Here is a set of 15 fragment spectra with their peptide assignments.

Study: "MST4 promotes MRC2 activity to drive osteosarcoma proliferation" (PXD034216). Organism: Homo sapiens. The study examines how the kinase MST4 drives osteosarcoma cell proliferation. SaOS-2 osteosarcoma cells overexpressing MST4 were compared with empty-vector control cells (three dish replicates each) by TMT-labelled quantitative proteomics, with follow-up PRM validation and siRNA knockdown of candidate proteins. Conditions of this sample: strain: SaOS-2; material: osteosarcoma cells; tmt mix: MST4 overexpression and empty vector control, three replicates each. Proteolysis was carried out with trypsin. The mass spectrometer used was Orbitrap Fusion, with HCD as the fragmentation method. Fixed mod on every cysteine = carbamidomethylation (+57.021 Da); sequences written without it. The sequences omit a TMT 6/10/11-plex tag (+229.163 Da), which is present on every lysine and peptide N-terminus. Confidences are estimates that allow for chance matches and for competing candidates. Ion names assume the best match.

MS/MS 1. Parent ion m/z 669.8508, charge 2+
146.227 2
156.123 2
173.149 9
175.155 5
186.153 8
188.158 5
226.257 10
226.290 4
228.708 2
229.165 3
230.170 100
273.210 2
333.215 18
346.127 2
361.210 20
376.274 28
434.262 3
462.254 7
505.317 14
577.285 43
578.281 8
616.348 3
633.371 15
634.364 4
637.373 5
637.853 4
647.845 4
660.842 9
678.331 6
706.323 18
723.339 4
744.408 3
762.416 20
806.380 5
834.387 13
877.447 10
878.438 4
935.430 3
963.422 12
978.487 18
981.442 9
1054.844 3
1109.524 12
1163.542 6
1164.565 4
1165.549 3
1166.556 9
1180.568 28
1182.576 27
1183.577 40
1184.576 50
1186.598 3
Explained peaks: y(1) at 376.27, y(2) at 505.32, y(3) at 633.37, y(4) at 762.42, y(5) at 877.45, y(6) at 978.49, b(1) at 361.21, b(2) at 462.25, b(3) at 577.29, b(4) at 706.32, b(5) at 834.39, b(6) at 963.42, y(3)-17 at 616.35, y(4)-18 at 744.41, a(1) at 333.22, a(2) at 434.26, a(4) at 678.33, a(6) at 935.43, precursor-18^2+ at 660.84, intact tag at 230.17
Peptide call: MTDEQEK (prob. 99%)
PTMs: only the fixed ones; Chemical formula: C50[13C]8H97N11[15N]2O20S; Matched intensity: 56%; From protein: Transcription factor SOX-9 (SOX9, P48436)

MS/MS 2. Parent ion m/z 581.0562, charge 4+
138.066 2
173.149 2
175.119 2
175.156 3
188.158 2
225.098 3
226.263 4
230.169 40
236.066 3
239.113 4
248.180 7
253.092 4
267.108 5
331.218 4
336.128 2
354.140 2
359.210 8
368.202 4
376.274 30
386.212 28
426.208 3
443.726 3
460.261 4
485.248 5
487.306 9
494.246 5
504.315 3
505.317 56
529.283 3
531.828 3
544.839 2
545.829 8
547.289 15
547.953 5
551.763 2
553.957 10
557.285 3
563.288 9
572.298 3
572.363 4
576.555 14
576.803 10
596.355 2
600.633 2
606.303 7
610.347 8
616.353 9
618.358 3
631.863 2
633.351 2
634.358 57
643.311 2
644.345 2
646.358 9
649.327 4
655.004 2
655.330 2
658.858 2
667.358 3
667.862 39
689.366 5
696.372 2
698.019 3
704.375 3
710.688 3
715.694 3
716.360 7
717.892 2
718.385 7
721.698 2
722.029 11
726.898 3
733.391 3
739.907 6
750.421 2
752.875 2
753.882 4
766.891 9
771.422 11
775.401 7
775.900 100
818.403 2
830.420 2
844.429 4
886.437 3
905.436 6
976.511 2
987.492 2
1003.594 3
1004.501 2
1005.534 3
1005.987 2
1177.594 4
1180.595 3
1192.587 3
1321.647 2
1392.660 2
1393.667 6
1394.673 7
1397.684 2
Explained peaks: y(1) at 376.27, y(2) at 505.32, y(3) at 634.36, y(4) at 771.42, y(4)^2+ at 386.21, y(5) at 886.44, y(5)^2+ at 443.73, y(6) at 987.49, y(6)^2+ at 494.25, y(7)^2+ at 551.76, y(13)^3+ at 655.00, b(1) at 359.21, b(2) at 460.26, b(3) at 547.29, b(4) at 646.36, b(5) at 733.39, b(6)^2+ at 545.83, b(7)^2+ at 610.35, b(8)^2+ at 667.86, b(9)^2+ at 718.39, b(10)^2+ at 775.90, b(11)^2+ at 844.43, b(11)^3+ at 563.29, b(12)^3+ at 606.30, y(2)-18 at 487.31, y(3)-18 at 616.35, y(6)-18^2+ at 485.25, b(3)-18 at 529.28, b(8)-18^2+ at 658.86, b(10)-18^2+ at 766.89, a(1) at 331.22, precursor-18^4+ at 576.56, precursor-17^4+ at 576.80, int DH-28 at 225.10, int HE-28 at 239.11, int DH at 253.09, int HE at 267.11, int TDH-18 at 336.13, int TDH at 354.14, int SKED at 689.37, intact tag at 230.17
Peptide call: ETSVSKEDTDHEEK (prob. 99%)
PTMs: only the fixed ones; Chemical formula: C89[13C]12H164N21[15N]3O37; Matched intensity: 74%; From protein: PC4 and SFRS1-interacting protein (PSIP1, O75475)

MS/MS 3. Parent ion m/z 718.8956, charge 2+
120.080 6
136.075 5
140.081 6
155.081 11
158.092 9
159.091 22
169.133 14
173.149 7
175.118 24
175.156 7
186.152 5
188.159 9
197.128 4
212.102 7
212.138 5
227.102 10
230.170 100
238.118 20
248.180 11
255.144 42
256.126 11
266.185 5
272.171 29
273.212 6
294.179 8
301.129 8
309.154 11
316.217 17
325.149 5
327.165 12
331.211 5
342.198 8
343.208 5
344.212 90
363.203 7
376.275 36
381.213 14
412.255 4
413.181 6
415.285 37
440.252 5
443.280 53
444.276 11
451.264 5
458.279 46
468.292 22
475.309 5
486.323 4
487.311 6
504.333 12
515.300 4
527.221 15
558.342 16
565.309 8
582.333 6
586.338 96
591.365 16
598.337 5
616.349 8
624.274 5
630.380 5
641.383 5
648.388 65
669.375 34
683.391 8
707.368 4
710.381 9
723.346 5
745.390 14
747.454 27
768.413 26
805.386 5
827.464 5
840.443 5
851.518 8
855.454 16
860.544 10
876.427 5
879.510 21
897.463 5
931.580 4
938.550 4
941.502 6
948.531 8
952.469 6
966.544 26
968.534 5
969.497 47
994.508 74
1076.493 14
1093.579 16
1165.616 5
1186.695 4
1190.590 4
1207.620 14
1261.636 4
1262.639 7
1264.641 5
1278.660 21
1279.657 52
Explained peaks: y(1) at 175.12, y(2) at 272.17, y(4) at 468.29, y(5) at 582.33, y(6) at 768.41, y(7) at 897.46, y(8) at 994.51, y(9) at 1093.58, b(1) at 344.21, b(2) at 443.28, b(4) at 669.38, b(5) at 855.45, b(6) at 969.50, b(8) at 1165.62, y(1)-17 at 158.09, y(2)-17 at 255.14, y(4)-17 at 451.26, y(5)-17 at 565.31, b(6)-17 at 952.47, a(1) at 316.22, a(2) at 415.29, a(4) at 641.38, a(5) at 827.46, a(6) at 941.50, precursor-17^2+ at 710.38, int PVP at 294.18, int PEW at 413.18, int PEWN at 527.22, int PEWNP at 624.27, int PEWNPV at 723.35, imm(W) at 159.09, intact tag at 230.17
Peptide call: NVPEWNPVPR (prob. 99%)
PTMs: only the fixed ones; Chemical formula: C63[13C]4H102N17[15N]O17; Matched intensity: 47%; From protein: TATA-binding protein-associated factor 172 (BTAF1, O14981)

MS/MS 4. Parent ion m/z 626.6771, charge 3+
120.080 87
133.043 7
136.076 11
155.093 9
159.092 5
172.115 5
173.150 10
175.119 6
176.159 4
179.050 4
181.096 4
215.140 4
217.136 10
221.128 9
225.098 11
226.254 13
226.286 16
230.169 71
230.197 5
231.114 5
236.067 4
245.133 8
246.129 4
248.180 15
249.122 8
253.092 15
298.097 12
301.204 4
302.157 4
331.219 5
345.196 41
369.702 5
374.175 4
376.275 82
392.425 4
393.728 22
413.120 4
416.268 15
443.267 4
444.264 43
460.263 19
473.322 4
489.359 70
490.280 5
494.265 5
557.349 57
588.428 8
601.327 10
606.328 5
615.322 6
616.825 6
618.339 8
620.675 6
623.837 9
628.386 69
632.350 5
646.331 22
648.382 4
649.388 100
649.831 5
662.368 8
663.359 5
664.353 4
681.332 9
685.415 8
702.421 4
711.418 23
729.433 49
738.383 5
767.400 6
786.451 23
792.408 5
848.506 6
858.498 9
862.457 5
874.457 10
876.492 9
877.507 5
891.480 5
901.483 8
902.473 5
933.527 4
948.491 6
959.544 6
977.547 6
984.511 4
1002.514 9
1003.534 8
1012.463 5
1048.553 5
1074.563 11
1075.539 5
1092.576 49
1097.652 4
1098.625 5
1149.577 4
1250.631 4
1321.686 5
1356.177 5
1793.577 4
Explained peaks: y(1) at 376.28, y(2) at 489.36, y(3) at 649.39, y(4) at 786.45, y(4)^2+ at 393.73, y(5) at 901.48, y(6) at 1002.51, y(7) at 1149.58, y(8) at 1250.63, y(9) at 1321.69, b(1) at 345.20, b(2) at 444.26, b(3) at 557.35, b(4) at 628.39, b(5) at 729.43, b(6) at 876.49, b(7) at 977.55, b(8) at 1092.58, b(9)^2+ at 615.32, y(6)-18 at 984.51, b(5)-18 at 711.42, b(6)-18 at 858.50, b(7)-18 at 959.54, b(8)-18 at 1074.56, a(2) at 416.27, a(6) at 848.51, precursor-18^3+ at 620.68, int TF-28 at 221.13, int DH-28 at 225.10, int TF-18 at 231.11, int TF at 249.12, int DH at 253.09, int HC at 298.10, int DHC at 413.12, imm(F) at 120.08, imm(C(cam)) at 133.04, intact tag at 230.17
Peptide call: DVIATFTDHCIK (prob. 99%)
PTMs: only the fixed ones; Chemical formula: C78[13C]8H138N18[15N]2O24S; Matched intensity: 70%; From protein: Zinc finger ZZ-type and EF-hand domain-containing protein 1 (ZZEF1, O43149)

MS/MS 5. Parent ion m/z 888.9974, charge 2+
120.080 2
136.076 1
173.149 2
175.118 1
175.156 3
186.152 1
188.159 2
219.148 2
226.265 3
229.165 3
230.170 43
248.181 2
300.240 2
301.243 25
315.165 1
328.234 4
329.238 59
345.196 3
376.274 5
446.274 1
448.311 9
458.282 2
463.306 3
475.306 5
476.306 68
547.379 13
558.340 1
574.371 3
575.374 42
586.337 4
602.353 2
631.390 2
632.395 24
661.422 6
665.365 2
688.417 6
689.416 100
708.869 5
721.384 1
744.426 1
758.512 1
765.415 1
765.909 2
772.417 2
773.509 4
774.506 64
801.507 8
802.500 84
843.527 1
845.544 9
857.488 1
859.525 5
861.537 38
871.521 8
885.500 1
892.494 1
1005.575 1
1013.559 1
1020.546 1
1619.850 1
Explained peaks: y(1) at 376.27, y(2) at 463.31, y(4) at 665.37, y(6) at 892.49, y(7) at 1005.58, b(1) at 345.20, b(2) at 458.28, b(3) at 586.34, b(4) at 772.42, b(5) at 885.50, b(6) at 1013.56, a(3) at 558.34, a(4) at 744.43, intact tag at 230.17
Peptide call: DLQWIQVSDSK (prob. 90%)
PTMs: only the fixed ones; Chemical formula: C74[13C]8H131N17[15N]2O24; Matched intensity: 10%; From protein: Kinesin-like protein KIF20B (KIF20B, Q96Q89)

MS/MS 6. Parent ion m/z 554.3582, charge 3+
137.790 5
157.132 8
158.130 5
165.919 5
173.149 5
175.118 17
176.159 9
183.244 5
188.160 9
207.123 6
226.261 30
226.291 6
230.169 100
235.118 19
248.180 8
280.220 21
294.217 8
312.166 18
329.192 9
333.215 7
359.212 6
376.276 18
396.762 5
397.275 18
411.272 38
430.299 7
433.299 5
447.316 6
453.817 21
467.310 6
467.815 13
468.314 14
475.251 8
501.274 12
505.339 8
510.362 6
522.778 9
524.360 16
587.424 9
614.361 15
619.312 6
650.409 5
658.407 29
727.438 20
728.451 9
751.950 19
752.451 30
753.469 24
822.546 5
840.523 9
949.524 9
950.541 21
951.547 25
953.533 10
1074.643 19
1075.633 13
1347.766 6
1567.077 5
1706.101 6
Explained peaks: y(1) at 175.12, y(3) at 329.19, y(5) at 501.27, y(6) at 614.36, y(7) at 727.44, y(8) at 840.52, y(10) at 1074.64, b(1) at 587.42, b(1)^2+ at 294.22, b(3)^2+ at 411.27, b(4)^2+ at 467.82, b(5)^2+ at 524.36, y(3)-17 at 312.17, intact tag at 230.17, b(4)^2+ M+1 at 468.31
Peptide call: KPHIIIATPGR (prob. 99%)
PTMs: only the fixed ones; Chemical formula: C71[13C]8H135N19[15N]2O17; Matched intensity: 39%; From protein: Probable ATP-dependent RNA helicase DDX47 (DDX47, Q9H0S4)

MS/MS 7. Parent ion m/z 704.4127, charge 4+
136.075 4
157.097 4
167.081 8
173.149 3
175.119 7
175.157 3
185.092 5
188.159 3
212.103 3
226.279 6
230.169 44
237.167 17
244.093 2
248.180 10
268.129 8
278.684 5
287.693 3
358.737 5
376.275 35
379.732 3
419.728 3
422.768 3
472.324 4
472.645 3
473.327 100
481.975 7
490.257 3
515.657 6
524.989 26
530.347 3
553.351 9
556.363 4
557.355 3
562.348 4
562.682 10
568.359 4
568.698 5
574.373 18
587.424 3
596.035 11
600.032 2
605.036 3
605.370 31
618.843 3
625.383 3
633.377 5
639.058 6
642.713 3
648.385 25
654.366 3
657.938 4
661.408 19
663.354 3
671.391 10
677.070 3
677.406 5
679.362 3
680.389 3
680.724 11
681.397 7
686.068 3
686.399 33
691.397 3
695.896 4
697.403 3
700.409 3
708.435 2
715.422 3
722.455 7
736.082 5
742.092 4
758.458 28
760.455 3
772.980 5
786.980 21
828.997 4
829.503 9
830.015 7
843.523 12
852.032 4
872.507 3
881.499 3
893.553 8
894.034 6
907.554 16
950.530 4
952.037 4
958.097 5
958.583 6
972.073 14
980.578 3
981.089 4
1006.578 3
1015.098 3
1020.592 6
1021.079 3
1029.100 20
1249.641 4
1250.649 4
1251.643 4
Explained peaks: y(1) at 376.28, y(2) at 473.33, y(2)^2+ at 237.17, y(3) at 574.37, y(3)^2+ at 287.69, y(4) at 661.41, y(5) at 758.46, y(5)^2+ at 379.73, y(6) at 872.51, b(1) at 587.42, b(2)^2+ at 358.74, b(3)^2+ at 422.77, b(5)^2+ at 657.94, b(6)^2+ at 722.46, b(6)^3+ at 481.98, b(7)^2+ at 786.98, b(7)^3+ at 524.99, b(8)^2+ at 843.52, b(8)^3+ at 562.68, b(9)^2+ at 907.55, b(9)^3+ at 605.37, b(10)^2+ at 972.07, b(10)^3+ at 648.39, b(11)^2+ at 1029.10, b(11)^3+ at 686.40, y(3)-18 at 556.36, y(3)-17 at 557.36, y(3)-18^2+ at 278.68, int PS-28 at 157.10, int PS-18 at 167.08, int PS at 185.09, int NP at 212.10, int EN at 244.09, intact tag at 230.17
Peptide call: KEQLKEELQENPSTPK (prob. 99%)
PTMs: only the fixed ones; Chemical formula: C113[13C]16H216N26[15N]4O38; Matched intensity: 64%; From protein: Serine/threonine-protein kinase TAO2 (TAOK2, Q9UL54)

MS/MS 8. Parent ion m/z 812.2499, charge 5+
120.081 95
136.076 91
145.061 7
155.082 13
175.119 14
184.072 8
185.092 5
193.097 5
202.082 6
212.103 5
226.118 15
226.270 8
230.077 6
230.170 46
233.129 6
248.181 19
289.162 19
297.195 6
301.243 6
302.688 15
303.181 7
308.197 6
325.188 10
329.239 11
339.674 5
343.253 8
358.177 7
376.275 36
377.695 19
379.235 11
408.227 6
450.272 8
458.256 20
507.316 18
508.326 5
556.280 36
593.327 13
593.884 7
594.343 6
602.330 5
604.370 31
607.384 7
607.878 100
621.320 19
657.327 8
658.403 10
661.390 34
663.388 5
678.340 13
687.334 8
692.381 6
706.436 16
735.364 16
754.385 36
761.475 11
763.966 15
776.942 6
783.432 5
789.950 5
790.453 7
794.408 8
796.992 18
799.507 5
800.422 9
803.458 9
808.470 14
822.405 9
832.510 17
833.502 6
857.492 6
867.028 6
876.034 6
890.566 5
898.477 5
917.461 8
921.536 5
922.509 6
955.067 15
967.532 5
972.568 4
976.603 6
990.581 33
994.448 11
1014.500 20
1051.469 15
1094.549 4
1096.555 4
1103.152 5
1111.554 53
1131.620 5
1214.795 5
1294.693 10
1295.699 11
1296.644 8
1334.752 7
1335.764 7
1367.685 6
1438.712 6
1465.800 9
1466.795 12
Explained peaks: y(1) at 175.12, y(2) at 303.18, y(5) at 657.33, y(6) at 754.39, y(6)^2+ at 377.70, y(7) at 917.46, y(8) at 1014.50, y(9) at 1111.55, y(9)^2+ at 556.28, y(11) at 1296.64, y(12) at 1367.69, y(13) at 1438.71, b(1) at 343.25, b(4) at 658.40, b(7) at 857.49, b(8)^2+ at 607.88, b(11)^2+ at 761.48, b(12)^2+ at 796.99, b(13)^2+ at 832.51, b(14)^2+ at 876.03, b(16)^2+ at 955.07, b(17)^2+ at 990.58, b(20)^2+ at 1103.15, y(22)-18^2+ at 1094.55, b(14)-18^2+ at 867.03, int GAP at 226.12, int PPL at 308.20, int PGAV at 325.19, int PPY at 358.18, int PPLA at 379.24, int PPLAA at 450.27, imm(Y) at 136.08, intact tag at 230.17
Peptide call: LTVDGAAKPPLAASTGAPGAVTTLAAGQPPYPPQEQR (prob. 99%)
PTMs: only the fixed ones; Chemical formula: C175[13C]8H296N46[15N]2O55; Matched intensity: 47%; From protein: LIM domain-containing protein 1 (LIMD1, Q9UGP4)

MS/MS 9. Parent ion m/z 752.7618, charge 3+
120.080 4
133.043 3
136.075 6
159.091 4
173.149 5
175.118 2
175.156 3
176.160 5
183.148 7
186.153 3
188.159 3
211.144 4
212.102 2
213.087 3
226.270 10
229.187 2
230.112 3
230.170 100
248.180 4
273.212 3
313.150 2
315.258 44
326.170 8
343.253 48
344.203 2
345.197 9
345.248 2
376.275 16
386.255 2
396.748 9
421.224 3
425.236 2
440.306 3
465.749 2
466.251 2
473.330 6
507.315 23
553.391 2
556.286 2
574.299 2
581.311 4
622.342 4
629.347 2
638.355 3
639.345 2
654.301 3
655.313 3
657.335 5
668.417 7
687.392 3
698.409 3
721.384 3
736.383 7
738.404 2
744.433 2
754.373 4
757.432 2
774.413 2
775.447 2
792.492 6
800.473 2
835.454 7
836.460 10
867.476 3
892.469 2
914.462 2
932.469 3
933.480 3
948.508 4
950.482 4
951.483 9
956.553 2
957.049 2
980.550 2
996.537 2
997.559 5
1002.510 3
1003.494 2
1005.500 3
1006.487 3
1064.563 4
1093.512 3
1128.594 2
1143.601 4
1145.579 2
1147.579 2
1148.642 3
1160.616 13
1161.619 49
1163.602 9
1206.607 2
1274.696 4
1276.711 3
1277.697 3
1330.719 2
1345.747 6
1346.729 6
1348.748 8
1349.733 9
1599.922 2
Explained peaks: y(1) at 376.28, y(2) at 473.33, y(4) at 792.49, y(4)^2+ at 396.75, y(8) at 1148.64, y(9) at 1276.71, y(12) at 1599.92, y(12)^2+ at 800.47, y(15)^2+ at 956.55, b(1) at 345.20, b(3) at 556.29, b(4) at 657.34, b(6) at 867.48, b(7) at 980.55, b(14)^2+ at 892.47, b(5)-18 at 736.38, a(4) at 629.35, imm(Y) at 136.08, intact tag at 230.17, y(15)^2+ M+1 at 957.05
Peptide call: DPNTPLLQGIADYRPK (prob. 90%)
PTMs: only the fixed ones; Chemical formula: C96[13C]8H168N24[15N]2O29; Matched intensity: 30%; From protein: Transcobalamin-2 (TCN2, P20062)

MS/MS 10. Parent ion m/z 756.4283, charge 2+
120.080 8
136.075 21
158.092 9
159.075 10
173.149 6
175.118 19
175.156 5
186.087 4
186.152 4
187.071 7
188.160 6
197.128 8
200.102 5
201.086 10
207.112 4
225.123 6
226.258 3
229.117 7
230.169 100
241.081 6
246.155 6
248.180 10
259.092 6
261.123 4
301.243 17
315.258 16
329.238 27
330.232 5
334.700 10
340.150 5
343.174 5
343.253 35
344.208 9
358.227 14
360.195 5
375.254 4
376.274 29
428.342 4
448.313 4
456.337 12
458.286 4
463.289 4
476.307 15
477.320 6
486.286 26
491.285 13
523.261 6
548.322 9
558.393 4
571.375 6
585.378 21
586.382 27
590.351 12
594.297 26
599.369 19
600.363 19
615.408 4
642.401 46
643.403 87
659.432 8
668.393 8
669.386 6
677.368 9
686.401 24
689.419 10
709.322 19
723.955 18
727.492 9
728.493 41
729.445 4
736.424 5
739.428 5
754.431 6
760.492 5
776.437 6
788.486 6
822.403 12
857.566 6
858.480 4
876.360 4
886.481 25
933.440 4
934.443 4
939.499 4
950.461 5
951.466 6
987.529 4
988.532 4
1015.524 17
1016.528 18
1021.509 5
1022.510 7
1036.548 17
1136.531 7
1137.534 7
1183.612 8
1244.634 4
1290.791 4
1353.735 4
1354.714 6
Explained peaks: y(1) at 376.27, y(3) at 548.32, y(4) at 677.37, y(5) at 776.44, y(6) at 939.50, y(7) at 1036.55, y(8) at 1183.61, b(1) at 329.24, b(2) at 476.31, b(4) at 736.42, a(1) at 301.24, a(2) at 448.31, imm(F) at 120.08, imm(Y) at 136.08, intact tag at 230.17
Peptide call: VFPYVEGDK (prob. 90%)
PTMs: only the fixed ones; Chemical formula: C66[13C]8H112N12[15N]2O19; Matched intensity: 23%; From protein: Histone-lysine N-methyltransferase NSD3 (NSD3, Q9BZ95)

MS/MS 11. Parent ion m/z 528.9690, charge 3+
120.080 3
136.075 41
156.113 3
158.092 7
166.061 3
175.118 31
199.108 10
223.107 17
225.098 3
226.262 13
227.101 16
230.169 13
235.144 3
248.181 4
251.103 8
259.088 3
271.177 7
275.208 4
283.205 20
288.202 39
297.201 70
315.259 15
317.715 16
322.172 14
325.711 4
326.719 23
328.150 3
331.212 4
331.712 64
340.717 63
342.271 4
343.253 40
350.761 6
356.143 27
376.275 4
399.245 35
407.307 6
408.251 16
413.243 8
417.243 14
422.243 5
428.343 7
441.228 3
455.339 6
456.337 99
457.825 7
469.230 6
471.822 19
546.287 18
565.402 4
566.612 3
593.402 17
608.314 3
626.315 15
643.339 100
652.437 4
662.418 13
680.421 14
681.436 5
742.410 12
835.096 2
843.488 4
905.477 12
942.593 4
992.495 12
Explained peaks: y(1) at 175.12, y(2) at 288.20, y(3) at 417.24, y(4) at 546.29, y(5) at 643.34, y(5)^2+ at 322.17, y(6) at 742.41, y(7) at 905.48, y(8) at 992.50, b(1) at 343.25, b(2) at 456.34, b(3) at 593.40, b(3)^2+ at 297.20, b(4) at 680.42, b(4)^2+ at 340.72, b(5) at 843.49, b(5)^2+ at 422.24, y(1)-17 at 158.09, y(2)-17 at 271.18, y(5)-17 at 626.32, b(4)-18 at 662.42, b(4)-18^2+ at 331.71, b(5)-18^2+ at 413.24, a(1) at 315.26, a(2) at 428.34, a(3) at 565.40, a(4) at 652.44, int PE-28 at 199.11, int SY-28 at 223.11, int HS at 225.10, int PE at 227.10, int SY at 251.10, int PEE at 356.14, int PEEI at 469.23, imm(Y) at 136.08, intact tag at 230.17
Peptide call: ILHSYVPEEIR (prob. 99%)
PTMs: only the fixed ones; Chemical formula: C70[13C]4H118N17[15N]O20; Matched intensity: 79%; From protein: 5-cytosine rRNA methyltransferase NSUN4 (NSUN4, Q96CB9)

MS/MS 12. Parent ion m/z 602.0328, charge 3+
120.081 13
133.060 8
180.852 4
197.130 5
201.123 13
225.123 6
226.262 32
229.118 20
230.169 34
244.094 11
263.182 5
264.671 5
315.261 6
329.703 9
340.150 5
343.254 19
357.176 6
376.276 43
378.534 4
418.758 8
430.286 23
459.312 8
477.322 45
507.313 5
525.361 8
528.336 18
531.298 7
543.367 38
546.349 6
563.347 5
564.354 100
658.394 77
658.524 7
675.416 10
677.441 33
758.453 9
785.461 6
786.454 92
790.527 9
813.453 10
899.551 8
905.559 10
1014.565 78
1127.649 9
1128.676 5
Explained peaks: y(1) at 376.28, y(2) at 477.32, y(3) at 564.35, y(4) at 677.44, y(5) at 790.53, y(6) at 905.56, b(1) at 343.25, b(2) at 430.29, b(3) at 543.37, b(4) at 658.39, b(5) at 786.45, b(7) at 1014.57, b(8) at 1127.65, y(2)-18 at 459.31, y(3)-18 at 546.35, y(8)-18 at 1128.68, b(3)-18 at 525.36, a(1) at 315.26, int SL at 201.12, int LD at 229.12, int DQ at 244.09, int LDQ at 357.18, intact tag at 230.17
Peptide call: ISLDQIDLLSTK (prob. 99%)
PTMs: only the fixed ones; Chemical formula: C75[13C]8H144N16[15N]2O25; Matched intensity: 78%; From protein: DNA primase large subunit (PRIM2, P49643)

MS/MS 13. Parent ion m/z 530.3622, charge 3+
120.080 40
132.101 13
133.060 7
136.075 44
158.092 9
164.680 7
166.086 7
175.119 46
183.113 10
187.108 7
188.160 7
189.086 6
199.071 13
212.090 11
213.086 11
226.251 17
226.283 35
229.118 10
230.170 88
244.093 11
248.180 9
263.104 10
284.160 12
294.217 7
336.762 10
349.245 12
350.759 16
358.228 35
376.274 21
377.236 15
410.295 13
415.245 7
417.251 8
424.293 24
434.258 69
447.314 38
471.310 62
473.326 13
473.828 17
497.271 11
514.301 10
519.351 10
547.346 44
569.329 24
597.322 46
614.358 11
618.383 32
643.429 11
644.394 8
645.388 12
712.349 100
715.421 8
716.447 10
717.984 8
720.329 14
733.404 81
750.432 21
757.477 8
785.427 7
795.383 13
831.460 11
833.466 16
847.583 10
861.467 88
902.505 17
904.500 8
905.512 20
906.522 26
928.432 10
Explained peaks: y(1) at 376.27, y(2) at 473.33, y(4) at 643.43, b(1)^2+ at 294.22, b(2)^2+ at 350.76, b(3) at 847.58, b(3)^2+ at 424.29, b(4)^2+ at 473.83, imm(F) at 120.08, intact tag at 230.17
Peptide call: KIFVLGPK (prob. 90%)
PTMs: only the fixed ones; Chemical formula: C69[13C]12H136N13[15N]3O15; Matched intensity: 17%; From protein: Elongation factor-like GTPase 1 (EFL1, Q7Z2Z2)

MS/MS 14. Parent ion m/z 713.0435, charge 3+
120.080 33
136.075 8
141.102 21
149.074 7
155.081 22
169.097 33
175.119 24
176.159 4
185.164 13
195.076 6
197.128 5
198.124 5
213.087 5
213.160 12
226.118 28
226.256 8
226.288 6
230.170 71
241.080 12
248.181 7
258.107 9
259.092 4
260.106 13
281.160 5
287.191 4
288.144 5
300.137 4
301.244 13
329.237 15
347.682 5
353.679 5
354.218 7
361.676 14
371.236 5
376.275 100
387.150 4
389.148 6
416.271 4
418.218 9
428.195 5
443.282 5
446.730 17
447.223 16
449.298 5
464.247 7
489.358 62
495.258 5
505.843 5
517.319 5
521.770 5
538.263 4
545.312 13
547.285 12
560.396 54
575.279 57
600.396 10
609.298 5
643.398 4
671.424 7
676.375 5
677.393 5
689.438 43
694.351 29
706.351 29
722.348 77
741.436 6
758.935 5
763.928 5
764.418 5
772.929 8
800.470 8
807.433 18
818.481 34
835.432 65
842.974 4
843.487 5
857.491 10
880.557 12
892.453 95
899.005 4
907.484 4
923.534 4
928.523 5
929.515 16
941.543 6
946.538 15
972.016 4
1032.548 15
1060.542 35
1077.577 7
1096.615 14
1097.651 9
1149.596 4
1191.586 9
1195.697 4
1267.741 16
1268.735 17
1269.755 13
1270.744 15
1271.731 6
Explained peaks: y(1) at 376.28, y(2) at 489.36, y(3) at 560.40, y(4) at 689.44, y(5) at 818.48, y(6) at 946.54, y(7) at 1077.58, b(1) at 287.19, b(2) at 447.22, b(3) at 575.28, b(4) at 722.35, b(5) at 835.43, b(6) at 892.45, b(8) at 1060.54, b(9) at 1191.59, y(4)-18 at 671.42, y(5)-18 at 800.47, y(6)-18 at 928.52, y(6)-17 at 929.52, a(3) at 547.29, a(4) at 694.35, a(5) at 807.43, a(8) at 1032.55, int PA-28 at 141.10, int GP at 155.08, int PA at 169.10, int GPA at 226.12, int EE-18 at 241.08, int QE at 258.11, int EE at 259.09, int MQ at 260.11, int PAM at 300.14, int QEE at 387.15, int MQE at 389.15, int PAMQ at 428.20, imm(F) at 120.08, intact tag at 230.17
Peptide call: GCQFLGPAMQEEALK (prob. 99%)
PTMs: only the fixed ones; Chemical formula: C88[13C]8H155N21[15N]2O27S2; Matched intensity: 68%

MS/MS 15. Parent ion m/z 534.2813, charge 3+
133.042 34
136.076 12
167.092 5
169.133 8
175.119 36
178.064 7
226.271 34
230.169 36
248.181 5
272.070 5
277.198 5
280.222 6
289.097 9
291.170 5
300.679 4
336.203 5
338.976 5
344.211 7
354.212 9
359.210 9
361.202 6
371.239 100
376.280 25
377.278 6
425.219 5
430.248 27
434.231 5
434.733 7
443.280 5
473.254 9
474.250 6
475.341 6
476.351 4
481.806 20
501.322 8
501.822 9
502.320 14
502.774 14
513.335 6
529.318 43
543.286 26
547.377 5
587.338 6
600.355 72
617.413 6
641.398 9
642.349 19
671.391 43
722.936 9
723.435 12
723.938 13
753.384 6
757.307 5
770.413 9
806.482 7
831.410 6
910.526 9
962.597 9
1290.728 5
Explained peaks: y(1) at 175.12, y(3) at 371.24, y(5) at 543.29, y(6) at 642.35, y(7) at 770.41, b(1) at 359.21, b(2) at 430.25, b(3) at 529.32, b(4) at 600.36, b(5) at 671.39, y(3)-17 at 354.21, y(7)-17 at 753.38, a(3) at 501.32, int CQ at 289.10, imm(C(cam)) at 133.04, intact tag at 230.17
Peptide call: EAVAACQVGDPVR (prob. 99%)
PTMs: only the fixed ones; Chemical formula: C64[13C]4H114N19[15N]O22S; Matched intensity: 57%; From protein: Trafficking protein particle complex subunit 9 (TRAPPC9, Q96Q05)